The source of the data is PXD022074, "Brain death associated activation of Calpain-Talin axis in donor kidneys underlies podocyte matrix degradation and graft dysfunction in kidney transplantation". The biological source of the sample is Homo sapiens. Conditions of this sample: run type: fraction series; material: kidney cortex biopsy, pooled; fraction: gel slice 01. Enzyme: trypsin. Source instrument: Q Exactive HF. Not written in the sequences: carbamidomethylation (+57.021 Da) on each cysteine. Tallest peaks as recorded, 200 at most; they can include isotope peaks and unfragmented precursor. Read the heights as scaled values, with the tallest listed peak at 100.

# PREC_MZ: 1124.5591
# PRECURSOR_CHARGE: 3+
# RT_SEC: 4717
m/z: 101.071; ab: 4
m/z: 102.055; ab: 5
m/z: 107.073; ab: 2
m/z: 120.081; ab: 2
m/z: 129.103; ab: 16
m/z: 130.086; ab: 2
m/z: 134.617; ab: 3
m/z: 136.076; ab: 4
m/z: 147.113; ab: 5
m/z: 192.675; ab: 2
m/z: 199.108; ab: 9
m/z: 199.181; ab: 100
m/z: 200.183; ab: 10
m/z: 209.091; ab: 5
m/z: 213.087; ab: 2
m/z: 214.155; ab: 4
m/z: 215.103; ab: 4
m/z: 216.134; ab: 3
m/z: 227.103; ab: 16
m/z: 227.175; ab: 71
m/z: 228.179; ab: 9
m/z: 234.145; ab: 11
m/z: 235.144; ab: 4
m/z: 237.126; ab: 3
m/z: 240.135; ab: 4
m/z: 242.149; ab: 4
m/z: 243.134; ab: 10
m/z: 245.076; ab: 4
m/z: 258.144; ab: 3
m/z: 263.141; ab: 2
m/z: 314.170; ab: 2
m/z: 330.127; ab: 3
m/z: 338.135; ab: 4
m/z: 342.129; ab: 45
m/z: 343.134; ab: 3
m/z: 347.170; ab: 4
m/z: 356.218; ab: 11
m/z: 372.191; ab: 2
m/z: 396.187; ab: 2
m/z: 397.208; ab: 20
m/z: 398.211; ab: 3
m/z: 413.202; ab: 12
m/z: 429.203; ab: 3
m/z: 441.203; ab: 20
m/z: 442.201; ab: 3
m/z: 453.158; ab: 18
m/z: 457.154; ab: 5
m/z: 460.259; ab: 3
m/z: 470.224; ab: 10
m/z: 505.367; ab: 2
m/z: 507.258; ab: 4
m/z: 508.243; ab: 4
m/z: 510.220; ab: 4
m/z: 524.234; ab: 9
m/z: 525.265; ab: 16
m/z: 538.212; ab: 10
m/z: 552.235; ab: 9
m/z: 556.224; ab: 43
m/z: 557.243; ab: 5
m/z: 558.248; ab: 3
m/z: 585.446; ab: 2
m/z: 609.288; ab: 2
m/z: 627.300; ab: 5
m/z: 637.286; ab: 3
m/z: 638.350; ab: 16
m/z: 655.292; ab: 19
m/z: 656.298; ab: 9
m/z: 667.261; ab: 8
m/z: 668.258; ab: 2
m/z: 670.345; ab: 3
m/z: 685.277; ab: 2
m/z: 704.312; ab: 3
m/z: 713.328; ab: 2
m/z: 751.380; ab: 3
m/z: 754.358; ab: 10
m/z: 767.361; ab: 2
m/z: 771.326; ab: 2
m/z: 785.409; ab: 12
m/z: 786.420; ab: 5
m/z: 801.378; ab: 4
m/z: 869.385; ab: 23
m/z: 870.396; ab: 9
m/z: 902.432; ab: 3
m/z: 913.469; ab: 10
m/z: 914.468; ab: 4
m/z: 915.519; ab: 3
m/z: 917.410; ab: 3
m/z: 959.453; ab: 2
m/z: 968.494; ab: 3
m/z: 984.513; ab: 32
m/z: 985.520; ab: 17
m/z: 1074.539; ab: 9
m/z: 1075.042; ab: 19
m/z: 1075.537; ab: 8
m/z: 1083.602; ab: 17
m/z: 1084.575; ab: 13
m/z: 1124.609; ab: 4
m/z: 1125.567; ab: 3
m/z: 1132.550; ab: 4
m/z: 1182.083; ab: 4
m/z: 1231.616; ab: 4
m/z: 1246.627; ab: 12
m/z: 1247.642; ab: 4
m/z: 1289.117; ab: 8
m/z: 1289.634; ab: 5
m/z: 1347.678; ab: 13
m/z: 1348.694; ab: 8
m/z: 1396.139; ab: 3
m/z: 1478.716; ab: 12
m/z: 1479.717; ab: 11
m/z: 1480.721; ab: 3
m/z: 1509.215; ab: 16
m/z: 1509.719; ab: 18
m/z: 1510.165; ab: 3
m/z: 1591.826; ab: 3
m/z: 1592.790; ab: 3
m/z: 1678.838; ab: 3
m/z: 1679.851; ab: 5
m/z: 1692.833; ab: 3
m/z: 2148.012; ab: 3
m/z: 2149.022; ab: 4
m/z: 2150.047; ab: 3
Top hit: LLEPEDVDVVDPDEKSIMTYVAQFLQYSK
Confidence: high
Other contenders: nothing close
PTMs: none
Molecular formula: C152H235N33O51S
Calculated mass: 3370.6530 Da
Error: +0.7 ppm
Intensity explained: 69%
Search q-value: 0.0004
Residues the ladder does not order: P4-D11, P12-D13, E14-K15
Peaks accounted for: immonium Q = 101.07, immonium E = 102.06, immonium F = 120.08, y1-H2O = 129.10, y1-NH3 = 130.09, immonium Y = 136.08, y1 = 147.11, y3++ = 199.11, a2 = 199.18, a2 isotope = 200.18, int(EP-H2O) = 209.09, int(DP) = 213.09, int(LQ-CO) = 214.16, int(DV) = 215.10, y2-H2O = 216.13, int(EP) = 227.10, b2 = 227.18, b2 isotope = 228.18, y2 = 234.15, int(EK-H2O) = 240.14, int(LQ) = 242.15, int(LE) = 243.13, int(ED) = 245.08, int(EK) = 258.14, y4++ = 263.14, int(VDV) = 314.17, int(DVD) = 330.13, int(PED) = 342.13, int(PED) isotope = 343.13, int(AQF) = 347.17, b3 = 356.22, y3 = 397.21, y3 isotope = 398.21, int(DPDE) = 457.15, int(KSIM) = 460.26, int(PDEK) = 470.22, y4-H2O = 507.26, y4-NH3 = 508.24, y4 = 525.27, int(PEDVD) = 556.22, y5 = 638.35, int(PEDVDV) = 655.29, int(PEDVDV) isotope = 656.30, int(PDEKSI) = 670.35, y6 = 785.41, y7 = 913.47, y7 isotope = 914.47, y16++ = 968.49, y8 = 984.51, y8 isotope = 985.52, y18++ = 1074.54, y18++ isotope = 1075.04, y18++ 2nd isotope = 1075.54, y9 = 1083.60, y10 = 1246.63, y11 = 1347.68, y12 = 1478.72, y12 isotope = 1479.72, y12 2nd isotope = 1480.72, y13 = 1591.83, y14 = 1678.84, y14 isotope = 1679.85